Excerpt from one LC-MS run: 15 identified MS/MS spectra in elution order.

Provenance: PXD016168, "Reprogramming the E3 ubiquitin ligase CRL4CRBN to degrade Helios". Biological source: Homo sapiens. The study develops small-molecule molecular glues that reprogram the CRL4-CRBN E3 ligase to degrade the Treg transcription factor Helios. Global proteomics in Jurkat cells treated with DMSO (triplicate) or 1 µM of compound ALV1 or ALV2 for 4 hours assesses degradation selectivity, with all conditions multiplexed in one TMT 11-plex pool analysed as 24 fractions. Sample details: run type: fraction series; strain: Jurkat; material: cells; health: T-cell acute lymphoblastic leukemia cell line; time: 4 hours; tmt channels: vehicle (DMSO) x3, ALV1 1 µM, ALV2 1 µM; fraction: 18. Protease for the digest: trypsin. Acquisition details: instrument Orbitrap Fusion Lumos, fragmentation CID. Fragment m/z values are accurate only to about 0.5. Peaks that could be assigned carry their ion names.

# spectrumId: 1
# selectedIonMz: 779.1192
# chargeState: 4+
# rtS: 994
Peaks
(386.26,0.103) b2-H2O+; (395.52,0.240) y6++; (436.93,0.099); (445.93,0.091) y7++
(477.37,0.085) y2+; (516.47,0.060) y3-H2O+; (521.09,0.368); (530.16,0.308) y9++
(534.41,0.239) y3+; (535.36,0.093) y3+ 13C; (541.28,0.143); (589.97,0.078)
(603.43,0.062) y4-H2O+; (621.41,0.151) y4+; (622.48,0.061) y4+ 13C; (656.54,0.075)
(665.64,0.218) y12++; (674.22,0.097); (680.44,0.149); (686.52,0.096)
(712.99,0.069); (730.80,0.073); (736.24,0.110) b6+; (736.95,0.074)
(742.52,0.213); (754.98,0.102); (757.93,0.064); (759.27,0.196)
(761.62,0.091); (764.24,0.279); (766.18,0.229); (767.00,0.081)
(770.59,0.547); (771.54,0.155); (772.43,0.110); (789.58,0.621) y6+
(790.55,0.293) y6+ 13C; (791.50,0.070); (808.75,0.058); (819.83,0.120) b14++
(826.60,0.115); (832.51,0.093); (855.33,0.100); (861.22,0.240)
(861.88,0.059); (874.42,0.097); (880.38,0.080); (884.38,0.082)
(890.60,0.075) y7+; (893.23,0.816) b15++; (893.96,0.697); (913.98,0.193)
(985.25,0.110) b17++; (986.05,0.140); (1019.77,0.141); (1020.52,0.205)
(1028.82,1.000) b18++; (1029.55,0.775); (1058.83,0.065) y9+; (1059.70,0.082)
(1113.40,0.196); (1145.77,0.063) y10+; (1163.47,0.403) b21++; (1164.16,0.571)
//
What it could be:
#1 (tmt)-SSSSASQSNHSC(cam)TSM(ox)PSSPATPASGTK(tmt) - 90%
Mods: a TMT 6/10/11-plex tag on the N-terminus, carbamidomethylation on C12, oxidation on M15 and a TMT 6/10/11-plex tag on K27; Monoisotopic mass: 3112.4443 Da; Matched intensity: 42%; Protein match: Microtubule-actin cross-linking factor 1, isoforms 6/7 (MACF1, O94854); Observed mass: 3112.448 Da

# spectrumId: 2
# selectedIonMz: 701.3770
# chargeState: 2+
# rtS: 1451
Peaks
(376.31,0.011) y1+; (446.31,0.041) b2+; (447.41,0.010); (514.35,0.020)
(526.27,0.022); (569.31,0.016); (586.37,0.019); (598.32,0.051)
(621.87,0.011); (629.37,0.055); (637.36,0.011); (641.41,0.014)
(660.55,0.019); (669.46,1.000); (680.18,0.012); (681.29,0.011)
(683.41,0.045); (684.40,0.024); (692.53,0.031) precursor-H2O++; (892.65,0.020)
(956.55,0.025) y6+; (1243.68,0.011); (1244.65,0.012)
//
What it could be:
#1 (tmt)-TDM(ox)QYAAK(tmt) - 90%
Mods: a TMT 6/10/11-plex tag on the N-terminus, oxidation on M3 and a TMT 6/10/11-plex tag on K8; Monoisotopic mass: 1400.7375 Da; Matched intensity: 7%; Protein match: DnaJ homolog subfamily B member 14 (DNAJB14, Q8TBM8); Observed mass: 1400.739 Da

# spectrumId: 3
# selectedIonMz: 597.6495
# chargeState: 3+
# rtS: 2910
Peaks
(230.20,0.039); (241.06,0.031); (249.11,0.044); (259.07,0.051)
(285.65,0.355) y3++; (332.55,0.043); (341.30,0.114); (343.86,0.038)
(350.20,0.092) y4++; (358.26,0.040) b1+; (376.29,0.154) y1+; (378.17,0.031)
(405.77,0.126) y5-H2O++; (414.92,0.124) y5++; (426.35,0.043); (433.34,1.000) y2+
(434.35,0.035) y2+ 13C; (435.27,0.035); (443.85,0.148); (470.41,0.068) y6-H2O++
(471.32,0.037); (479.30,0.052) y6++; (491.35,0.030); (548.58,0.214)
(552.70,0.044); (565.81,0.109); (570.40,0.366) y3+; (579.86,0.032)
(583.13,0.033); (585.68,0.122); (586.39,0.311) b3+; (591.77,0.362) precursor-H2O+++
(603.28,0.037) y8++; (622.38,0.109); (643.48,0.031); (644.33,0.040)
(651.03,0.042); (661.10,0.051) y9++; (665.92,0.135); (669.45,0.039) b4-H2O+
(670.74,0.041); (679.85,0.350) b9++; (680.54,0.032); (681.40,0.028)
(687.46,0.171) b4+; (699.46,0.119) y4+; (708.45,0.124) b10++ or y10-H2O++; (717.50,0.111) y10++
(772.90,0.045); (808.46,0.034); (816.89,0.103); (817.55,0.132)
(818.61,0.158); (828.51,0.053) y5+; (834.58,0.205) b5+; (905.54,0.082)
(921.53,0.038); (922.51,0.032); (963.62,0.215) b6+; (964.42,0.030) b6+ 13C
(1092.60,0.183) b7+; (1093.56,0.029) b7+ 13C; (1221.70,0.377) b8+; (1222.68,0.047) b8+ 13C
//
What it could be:
#1 (tmt)-QLDTFEEEHGK(tmt) - 99%
Mods: a TMT 6/10/11-plex tag on the N-terminus and a TMT 6/10/11-plex tag on K11; Monoisotopic mass: 1789.9252 Da; Matched intensity: 69%; Protein match: Nesprin-2 (SYNE2, Q8WXH0); Observed mass: 1789.927 Da

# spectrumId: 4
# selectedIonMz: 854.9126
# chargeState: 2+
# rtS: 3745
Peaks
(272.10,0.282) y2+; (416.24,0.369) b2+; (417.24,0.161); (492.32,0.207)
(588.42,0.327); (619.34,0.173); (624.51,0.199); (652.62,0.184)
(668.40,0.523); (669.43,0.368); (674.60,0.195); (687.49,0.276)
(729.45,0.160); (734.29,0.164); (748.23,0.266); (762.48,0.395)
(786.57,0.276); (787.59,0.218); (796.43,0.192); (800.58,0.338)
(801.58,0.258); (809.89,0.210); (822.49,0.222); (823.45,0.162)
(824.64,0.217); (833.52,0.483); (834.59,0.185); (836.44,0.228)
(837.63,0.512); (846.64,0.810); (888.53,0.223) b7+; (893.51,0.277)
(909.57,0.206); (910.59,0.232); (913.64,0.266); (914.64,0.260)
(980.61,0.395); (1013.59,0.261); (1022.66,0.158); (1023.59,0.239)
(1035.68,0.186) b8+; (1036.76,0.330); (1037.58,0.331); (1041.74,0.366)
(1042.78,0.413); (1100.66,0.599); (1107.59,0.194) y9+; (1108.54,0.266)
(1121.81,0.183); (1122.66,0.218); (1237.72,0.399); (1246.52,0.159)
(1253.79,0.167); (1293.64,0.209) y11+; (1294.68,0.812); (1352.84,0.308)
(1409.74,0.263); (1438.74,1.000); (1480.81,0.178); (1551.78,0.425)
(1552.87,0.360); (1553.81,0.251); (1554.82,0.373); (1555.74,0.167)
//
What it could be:
#1 (tmt)-ADGENTAFLC(cam)EPR - 90%
Mods: a TMT 6/10/11-plex tag on the N-terminus and carbamidomethylation on C10; Monoisotopic mass: 1707.8089 Da; Matched intensity: 8%; Protein match: Protein TANC1 (TANC1, Q9C0D5); Observed mass: 1707.811 Da

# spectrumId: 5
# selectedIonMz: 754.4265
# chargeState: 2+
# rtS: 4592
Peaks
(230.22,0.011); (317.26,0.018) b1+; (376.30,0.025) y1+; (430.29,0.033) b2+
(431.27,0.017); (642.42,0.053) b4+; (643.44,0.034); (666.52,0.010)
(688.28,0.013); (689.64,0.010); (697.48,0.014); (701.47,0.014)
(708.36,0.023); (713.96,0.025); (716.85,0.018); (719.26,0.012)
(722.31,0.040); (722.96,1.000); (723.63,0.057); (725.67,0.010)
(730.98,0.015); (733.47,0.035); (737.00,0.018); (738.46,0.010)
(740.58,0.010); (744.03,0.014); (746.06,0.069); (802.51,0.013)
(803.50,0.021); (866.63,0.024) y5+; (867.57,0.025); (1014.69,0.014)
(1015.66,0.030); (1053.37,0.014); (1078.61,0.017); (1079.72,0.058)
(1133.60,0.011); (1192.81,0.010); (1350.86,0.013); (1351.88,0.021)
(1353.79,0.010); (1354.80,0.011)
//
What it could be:
#1 (tmt)-SLPDTELM(ox)K(tmt) - 90%
Mods: a TMT 6/10/11-plex tag on the N-terminus, oxidation on M8 and a TMT 6/10/11-plex tag on K9; Monoisotopic mass: 1506.8369 Da; Matched intensity: 8%; Protein match: Proliferation marker protein Ki-67 (MKI67, P46013); Observed mass: 1506.838 Da

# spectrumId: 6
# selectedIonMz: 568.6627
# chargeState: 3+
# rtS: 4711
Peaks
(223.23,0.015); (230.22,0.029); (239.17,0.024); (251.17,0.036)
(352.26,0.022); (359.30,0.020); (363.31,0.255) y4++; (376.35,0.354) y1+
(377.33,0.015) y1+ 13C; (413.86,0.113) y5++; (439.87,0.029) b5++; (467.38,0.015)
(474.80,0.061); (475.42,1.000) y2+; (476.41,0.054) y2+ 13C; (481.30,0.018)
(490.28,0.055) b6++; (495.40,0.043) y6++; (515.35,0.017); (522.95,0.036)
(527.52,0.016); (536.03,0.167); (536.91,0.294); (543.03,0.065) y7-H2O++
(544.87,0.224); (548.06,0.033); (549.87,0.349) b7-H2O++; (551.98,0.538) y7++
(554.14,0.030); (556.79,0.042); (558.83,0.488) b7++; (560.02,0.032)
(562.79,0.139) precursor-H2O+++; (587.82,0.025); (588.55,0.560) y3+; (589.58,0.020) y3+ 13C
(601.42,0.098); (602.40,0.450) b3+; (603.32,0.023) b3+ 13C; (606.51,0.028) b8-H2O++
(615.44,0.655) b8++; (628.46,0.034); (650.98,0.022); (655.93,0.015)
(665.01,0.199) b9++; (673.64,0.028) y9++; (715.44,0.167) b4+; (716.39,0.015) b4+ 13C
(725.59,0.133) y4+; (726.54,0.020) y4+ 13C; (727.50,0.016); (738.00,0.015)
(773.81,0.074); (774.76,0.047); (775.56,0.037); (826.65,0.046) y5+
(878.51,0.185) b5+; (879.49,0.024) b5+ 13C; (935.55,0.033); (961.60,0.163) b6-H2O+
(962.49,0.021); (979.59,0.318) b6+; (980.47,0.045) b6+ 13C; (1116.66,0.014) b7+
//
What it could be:
#1 (tmt)-EQDIYTHLVK(tmt) - 99%
Mods: a TMT 6/10/11-plex tag on the N-terminus and a TMT 6/10/11-plex tag on K10; Monoisotopic mass: 1702.9660 Da; Matched intensity: 81%; Protein match: CDK5 regulatory subunit-associated protein 2 (CDK5RAP2, Q96SN8); Observed mass: 1702.966 Da

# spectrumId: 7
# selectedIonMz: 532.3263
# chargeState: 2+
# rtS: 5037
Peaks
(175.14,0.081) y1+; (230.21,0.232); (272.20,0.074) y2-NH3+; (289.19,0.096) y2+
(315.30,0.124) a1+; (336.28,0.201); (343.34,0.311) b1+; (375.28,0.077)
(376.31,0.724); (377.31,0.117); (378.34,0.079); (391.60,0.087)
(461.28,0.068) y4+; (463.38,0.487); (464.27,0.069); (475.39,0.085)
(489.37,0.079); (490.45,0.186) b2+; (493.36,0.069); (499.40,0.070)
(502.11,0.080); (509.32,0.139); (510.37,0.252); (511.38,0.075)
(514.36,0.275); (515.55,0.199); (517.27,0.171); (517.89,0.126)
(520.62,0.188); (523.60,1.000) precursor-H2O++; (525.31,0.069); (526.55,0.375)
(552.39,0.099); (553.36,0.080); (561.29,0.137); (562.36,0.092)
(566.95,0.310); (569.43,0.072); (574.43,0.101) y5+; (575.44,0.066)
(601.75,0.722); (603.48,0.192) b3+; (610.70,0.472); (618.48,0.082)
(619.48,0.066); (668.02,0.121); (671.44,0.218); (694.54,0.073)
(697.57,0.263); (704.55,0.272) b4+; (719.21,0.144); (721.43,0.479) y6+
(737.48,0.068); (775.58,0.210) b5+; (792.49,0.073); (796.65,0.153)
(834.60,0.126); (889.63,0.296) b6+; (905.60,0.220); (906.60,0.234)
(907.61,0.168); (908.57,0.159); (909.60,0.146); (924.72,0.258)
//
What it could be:
#1 (tmt)-LFLTANR - 98%
Mods: a TMT 6/10/11-plex tag on the N-terminus; Monoisotopic mass: 1062.6389 Da; Matched intensity: 28%; Protein match: F-box/LRR-repeat protein 4 (FBXL4, Q9UKA2); Observed mass: 1062.638 Da

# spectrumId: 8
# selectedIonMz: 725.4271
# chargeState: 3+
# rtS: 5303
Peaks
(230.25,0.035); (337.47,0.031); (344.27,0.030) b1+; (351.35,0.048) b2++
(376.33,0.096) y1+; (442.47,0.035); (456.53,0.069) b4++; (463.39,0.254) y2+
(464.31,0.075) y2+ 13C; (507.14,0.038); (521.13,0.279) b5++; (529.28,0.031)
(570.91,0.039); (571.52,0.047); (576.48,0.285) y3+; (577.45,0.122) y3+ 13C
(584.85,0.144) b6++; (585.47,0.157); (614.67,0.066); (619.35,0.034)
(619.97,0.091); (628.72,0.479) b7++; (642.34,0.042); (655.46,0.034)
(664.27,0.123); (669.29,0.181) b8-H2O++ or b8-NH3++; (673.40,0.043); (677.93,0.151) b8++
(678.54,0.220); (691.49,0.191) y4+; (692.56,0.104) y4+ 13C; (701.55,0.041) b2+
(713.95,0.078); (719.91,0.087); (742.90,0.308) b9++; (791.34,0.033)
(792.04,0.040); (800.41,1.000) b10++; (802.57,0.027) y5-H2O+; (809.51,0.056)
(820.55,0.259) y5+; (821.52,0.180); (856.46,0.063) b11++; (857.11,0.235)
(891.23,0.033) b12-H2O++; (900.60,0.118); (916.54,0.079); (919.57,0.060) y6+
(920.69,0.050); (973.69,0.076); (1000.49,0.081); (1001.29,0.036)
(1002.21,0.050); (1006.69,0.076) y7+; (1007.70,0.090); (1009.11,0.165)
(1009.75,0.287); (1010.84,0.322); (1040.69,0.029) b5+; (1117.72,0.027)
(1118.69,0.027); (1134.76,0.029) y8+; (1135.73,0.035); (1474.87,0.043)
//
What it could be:
#1 (tmt)-NK(tmt)PLEQSVEDLSK(tmt) - 99%
Mods: a TMT 6/10/11-plex tag on the N-terminus, a TMT 6/10/11-plex tag on K2 and a TMT 6/10/11-plex tag on K13; Monoisotopic mass: 2173.2563 Da; Matched intensity: 58%; Protein match: Formin-like protein 1 (FMNL1, O95466); Observed mass: 2173.259 Da

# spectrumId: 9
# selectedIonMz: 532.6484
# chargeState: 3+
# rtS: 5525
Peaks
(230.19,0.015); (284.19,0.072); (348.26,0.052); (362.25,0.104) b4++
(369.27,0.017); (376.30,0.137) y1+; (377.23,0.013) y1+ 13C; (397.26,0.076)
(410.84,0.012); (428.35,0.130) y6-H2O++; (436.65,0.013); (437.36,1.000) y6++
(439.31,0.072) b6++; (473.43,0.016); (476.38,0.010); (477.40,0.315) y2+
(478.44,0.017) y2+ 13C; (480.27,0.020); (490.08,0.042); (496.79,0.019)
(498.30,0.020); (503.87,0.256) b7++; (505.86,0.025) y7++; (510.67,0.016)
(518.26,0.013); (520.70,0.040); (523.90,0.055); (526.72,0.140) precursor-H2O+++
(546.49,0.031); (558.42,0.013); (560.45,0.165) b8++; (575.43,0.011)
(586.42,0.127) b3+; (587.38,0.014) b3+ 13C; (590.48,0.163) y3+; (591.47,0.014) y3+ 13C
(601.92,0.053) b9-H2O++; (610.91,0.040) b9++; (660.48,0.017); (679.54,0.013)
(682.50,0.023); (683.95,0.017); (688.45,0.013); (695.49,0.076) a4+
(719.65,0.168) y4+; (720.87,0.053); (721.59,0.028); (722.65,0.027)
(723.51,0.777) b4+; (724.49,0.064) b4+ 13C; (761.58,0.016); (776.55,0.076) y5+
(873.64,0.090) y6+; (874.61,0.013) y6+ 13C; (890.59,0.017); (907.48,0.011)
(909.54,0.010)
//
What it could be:
#1 (tmt)-WGLHPGELTK(tmt) - 99%
Mods: a TMT 6/10/11-plex tag on the N-terminus and a TMT 6/10/11-plex tag on K10; Monoisotopic mass: 1594.9237 Da; Matched intensity: 83%; Protein match: Retinoic acid-induced protein 1 (RAI1, Q7Z5J4); Observed mass: 1594.923 Da

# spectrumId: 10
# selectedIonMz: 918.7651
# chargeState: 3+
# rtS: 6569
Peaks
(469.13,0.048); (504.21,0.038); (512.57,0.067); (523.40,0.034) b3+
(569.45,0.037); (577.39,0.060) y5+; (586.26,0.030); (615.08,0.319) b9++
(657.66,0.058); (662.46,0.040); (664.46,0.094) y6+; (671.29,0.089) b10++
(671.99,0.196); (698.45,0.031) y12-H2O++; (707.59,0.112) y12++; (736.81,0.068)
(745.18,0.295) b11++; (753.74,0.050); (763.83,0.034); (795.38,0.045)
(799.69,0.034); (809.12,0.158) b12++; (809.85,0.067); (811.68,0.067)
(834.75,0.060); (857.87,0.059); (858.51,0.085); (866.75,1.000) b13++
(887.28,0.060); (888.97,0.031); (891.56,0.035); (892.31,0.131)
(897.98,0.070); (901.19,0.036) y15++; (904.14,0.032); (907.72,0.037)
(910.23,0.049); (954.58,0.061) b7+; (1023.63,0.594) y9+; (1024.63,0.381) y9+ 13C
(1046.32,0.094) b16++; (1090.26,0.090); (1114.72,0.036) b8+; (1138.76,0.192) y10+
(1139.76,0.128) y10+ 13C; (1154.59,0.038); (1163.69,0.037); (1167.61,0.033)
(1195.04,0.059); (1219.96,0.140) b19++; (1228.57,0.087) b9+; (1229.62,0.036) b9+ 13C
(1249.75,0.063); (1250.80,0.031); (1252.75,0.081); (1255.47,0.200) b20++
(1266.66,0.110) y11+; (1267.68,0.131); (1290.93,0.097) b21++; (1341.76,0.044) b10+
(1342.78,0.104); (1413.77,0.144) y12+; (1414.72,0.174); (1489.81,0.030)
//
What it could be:
#1 (tmt)-HGVSQTDC(cam)NIM(ox)QDPDFSFLAAR - 99%
Mods: a TMT 6/10/11-plex tag on the N-terminus, carbamidomethylation on C8 and oxidation on M11; Monoisotopic mass: 2753.2740 Da; Matched intensity: 66%; Protein match: Chromodomain-helicase-DNA-binding protein 8 (CHD8, Q9HCK8); Observed mass: 2753.273 Da

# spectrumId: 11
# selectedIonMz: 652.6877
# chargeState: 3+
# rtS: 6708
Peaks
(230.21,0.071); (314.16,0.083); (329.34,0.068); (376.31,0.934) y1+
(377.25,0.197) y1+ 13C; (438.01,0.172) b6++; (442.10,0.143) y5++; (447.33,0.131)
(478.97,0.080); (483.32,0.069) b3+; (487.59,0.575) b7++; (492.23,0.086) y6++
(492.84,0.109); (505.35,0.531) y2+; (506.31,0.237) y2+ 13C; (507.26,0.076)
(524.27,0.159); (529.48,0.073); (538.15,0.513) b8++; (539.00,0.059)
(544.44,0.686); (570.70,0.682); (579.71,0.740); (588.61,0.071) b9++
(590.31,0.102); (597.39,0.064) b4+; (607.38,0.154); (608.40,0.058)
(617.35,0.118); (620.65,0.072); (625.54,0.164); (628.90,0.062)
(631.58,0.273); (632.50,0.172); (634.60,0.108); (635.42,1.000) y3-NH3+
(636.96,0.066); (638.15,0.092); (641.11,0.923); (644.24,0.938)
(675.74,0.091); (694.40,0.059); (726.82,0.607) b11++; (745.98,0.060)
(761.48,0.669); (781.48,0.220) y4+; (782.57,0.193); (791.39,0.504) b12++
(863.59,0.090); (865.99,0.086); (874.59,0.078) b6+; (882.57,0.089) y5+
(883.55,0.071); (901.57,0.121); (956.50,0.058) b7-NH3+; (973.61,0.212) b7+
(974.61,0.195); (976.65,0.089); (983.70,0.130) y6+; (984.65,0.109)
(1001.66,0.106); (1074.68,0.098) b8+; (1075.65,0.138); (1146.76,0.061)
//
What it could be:
#1 (tmt)-GPVNYNVTTEFEK(tmt) - 99%
Mods: a TMT 6/10/11-plex tag on the N-terminus and a TMT 6/10/11-plex tag on K13; Monoisotopic mass: 1955.0406 Da; Matched intensity: 44%; Protein match: GPALPP motifs-containing protein 1 (GPALPP1, Q8IXQ4); Observed mass: 1955.041 Da

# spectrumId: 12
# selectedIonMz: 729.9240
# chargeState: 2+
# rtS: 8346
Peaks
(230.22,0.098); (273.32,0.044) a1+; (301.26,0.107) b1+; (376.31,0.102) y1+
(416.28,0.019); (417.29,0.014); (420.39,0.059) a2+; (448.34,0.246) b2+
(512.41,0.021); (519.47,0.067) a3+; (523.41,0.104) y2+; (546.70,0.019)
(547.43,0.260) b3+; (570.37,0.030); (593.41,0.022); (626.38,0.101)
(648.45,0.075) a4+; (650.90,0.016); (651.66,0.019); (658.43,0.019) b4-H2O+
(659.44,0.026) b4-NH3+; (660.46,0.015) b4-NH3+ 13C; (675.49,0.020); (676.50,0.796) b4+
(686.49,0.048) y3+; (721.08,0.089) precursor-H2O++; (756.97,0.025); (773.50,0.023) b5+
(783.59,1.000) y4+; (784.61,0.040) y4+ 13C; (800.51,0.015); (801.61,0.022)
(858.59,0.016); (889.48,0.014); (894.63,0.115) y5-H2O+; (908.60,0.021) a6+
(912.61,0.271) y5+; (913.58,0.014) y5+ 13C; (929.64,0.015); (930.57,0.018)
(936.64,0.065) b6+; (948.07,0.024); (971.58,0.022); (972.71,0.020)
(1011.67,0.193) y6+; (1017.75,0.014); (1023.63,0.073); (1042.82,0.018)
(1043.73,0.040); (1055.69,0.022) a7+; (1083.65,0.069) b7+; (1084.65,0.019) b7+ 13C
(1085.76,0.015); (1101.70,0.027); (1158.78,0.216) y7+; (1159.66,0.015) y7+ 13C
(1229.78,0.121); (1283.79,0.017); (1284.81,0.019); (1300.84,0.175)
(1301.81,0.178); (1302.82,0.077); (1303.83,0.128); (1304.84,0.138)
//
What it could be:
#1 (tmt)-AFVEPYFK(tmt) - 99%
Mods: a TMT 6/10/11-plex tag on the N-terminus and a TMT 6/10/11-plex tag on K8; Monoisotopic mass: 1457.8324 Da; Matched intensity: 72%; Protein match: DNA endonuclease RBBP8 (RBBP8, Q99708); Observed mass: 1457.833 Da

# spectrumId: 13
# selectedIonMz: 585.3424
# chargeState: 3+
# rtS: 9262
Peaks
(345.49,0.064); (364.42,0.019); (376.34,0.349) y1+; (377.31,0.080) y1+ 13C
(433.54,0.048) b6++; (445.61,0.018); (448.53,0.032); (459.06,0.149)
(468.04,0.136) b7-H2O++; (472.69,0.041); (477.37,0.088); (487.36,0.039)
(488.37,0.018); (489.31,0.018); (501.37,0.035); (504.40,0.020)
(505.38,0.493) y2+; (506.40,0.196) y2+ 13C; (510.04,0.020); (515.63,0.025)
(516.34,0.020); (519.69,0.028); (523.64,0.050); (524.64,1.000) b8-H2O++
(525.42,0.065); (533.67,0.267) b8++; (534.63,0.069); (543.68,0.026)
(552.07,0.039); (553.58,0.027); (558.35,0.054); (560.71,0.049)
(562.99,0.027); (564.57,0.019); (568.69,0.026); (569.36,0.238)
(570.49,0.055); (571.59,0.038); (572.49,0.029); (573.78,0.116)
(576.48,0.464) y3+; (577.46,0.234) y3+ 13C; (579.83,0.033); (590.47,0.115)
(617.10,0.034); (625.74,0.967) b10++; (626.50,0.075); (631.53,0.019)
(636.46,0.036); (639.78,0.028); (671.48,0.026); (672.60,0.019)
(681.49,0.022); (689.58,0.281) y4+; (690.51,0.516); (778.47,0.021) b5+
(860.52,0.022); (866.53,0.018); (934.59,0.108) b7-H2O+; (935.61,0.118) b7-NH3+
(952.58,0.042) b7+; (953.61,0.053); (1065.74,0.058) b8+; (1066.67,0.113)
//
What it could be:
#1 (tmt)-ISSNFSSIIAEK(tmt) - 99%
Mods: a TMT 6/10/11-plex tag on the N-terminus and a TMT 6/10/11-plex tag on K12; Monoisotopic mass: 1753.0027 Da; Matched intensity: 64%; Protein match: Mediator of RNA polymerase II transcription subunit 12 (MED12, Q93074); Observed mass: 1753.005 Da

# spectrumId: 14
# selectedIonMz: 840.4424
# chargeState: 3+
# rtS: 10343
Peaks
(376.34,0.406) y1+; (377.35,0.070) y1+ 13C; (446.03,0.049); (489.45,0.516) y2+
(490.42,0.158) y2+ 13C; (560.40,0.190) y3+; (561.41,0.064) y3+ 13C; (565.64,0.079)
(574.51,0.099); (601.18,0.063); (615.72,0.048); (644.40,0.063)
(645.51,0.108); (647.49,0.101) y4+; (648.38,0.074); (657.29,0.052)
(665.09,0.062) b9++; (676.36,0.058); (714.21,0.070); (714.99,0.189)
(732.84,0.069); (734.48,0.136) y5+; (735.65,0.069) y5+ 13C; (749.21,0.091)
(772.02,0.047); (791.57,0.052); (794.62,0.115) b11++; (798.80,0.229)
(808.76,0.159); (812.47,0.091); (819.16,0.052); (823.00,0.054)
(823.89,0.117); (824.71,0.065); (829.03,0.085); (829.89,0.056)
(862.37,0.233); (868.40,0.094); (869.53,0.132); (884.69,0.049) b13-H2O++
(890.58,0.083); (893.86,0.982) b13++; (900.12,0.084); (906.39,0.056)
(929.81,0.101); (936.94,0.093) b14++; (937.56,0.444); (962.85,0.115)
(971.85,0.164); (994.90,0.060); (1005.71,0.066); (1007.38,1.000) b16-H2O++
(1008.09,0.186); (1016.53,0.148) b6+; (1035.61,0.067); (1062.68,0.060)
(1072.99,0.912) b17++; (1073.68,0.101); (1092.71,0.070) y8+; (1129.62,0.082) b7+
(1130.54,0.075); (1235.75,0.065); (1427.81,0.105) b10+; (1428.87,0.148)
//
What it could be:
#1 (tmt)-TYEYDDIAQVC(cam)VVSSAIK(tmt) - 90%
Mods: a TMT 6/10/11-plex tag on the N-terminus, carbamidomethylation on C11 and a TMT 6/10/11-plex tag on K18; Monoisotopic mass: 2518.3031 Da; Matched intensity: 54%; Protein match: Trafficking protein particle complex subunit 13 (TRAPPC13, A5PLN9); Observed mass: 2518.305 Da

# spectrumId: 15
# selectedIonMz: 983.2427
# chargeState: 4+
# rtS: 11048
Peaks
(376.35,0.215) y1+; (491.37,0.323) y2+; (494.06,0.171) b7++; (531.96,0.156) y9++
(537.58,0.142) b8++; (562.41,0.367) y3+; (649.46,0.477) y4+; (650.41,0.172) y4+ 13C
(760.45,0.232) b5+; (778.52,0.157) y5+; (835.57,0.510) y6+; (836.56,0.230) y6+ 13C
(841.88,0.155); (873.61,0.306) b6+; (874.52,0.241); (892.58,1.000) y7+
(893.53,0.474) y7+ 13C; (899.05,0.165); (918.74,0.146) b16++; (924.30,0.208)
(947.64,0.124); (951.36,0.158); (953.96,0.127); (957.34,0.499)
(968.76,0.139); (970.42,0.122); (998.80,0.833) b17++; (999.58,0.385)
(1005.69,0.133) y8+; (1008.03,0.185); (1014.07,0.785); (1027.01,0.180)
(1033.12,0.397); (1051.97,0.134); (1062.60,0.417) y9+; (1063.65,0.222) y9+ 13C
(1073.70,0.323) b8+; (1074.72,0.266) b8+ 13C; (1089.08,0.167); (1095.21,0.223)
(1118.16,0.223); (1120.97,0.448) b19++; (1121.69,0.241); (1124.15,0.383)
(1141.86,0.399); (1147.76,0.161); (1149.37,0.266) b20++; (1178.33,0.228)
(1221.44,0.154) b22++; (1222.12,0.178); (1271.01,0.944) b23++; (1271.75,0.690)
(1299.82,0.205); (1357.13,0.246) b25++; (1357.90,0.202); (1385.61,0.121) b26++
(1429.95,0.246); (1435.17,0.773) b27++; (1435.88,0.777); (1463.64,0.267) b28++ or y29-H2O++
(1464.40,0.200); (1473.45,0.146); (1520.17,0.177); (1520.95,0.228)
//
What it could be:
#1 (tmt)-AEC(cam)GLLLSPVSGDVHAC(cam)PFGGSVGDGVGIGGESADK(tmt) - 99%
Mods: a TMT 6/10/11-plex tag on the N-terminus, carbamidomethylation on C3, carbamidomethylation on C17 and a TMT 6/10/11-plex tag on K36; Monoisotopic mass: 3928.9341 Da; Matched intensity: 54%; Protein match: Microprocessor complex subunit DGCR8 (DGCR8, Q8WYQ5); Observed mass: 3928.942 Da